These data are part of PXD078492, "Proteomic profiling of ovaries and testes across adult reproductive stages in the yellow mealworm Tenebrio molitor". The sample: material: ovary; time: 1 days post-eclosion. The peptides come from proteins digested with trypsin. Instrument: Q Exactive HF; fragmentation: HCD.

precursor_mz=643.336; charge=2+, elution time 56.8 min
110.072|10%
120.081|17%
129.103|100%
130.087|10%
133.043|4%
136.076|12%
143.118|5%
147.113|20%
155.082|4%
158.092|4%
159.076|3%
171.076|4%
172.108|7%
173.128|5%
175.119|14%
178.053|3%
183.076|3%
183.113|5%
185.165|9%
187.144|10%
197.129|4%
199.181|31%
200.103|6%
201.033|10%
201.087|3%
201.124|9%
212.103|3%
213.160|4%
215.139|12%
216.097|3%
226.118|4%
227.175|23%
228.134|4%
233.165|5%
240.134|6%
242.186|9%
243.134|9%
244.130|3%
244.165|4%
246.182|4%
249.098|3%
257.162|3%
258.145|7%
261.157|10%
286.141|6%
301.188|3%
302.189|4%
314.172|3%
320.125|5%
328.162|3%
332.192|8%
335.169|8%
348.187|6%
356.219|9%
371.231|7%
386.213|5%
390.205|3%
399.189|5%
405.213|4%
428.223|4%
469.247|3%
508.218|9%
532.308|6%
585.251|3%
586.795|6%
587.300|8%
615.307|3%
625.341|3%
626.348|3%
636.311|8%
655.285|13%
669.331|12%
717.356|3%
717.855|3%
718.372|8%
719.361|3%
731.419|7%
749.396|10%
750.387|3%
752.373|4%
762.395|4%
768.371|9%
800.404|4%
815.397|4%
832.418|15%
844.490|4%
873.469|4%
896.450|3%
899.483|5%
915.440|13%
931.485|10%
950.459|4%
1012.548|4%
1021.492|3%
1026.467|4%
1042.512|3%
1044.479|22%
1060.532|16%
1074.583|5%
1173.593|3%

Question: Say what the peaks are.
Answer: 120.081 immonium F; 129.103 y1-18; 130.087 y1-17; 133.043 immonium C(cam); 147.113 y1; 242.186 b2; 244.130 y2-17; 261.157 y2; 348.187 y3; 371.231 b3; 390.205 internal EFL; 405.213 internal KEF; 508.218 y4; 586.795 y9(2+); 587.300 y9(2+)+i; 655.285 y5; 768.371 y6; 915.440 y7; 1026.467 y8-18; 1044.479 y8

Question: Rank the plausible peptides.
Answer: {"LKEFLFC(cam)SNK": 0.99}
Probably mixed in: ILEVNGESIANK, 2+, precursor 643.85. Ions: 227.175 b2; 332.192 y3; 356.219 b3; 532.308 y5; 626.348 b6; 718.372 y7; 832.418 y8; 931.485 y9; 1060.532 y10